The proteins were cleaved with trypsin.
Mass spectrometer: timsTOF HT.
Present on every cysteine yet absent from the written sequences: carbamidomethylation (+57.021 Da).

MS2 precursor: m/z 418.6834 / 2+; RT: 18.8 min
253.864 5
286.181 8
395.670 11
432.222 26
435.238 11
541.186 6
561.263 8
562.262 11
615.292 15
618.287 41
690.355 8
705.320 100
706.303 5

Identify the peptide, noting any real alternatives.
MSGEDAAR
P(correct): 99%

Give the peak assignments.
y7 at 705.320; y6 at 618.287; y4 at 432.222; y5 at 561.263

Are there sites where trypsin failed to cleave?
Count: 0.

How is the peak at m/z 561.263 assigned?
What appears at m/z 561.263 is y5, namely the last 5 residues (EDAAR), charge 1+.

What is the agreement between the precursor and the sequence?
The m/z should be 418.6820 in theory, so the error is +3.4 ppm.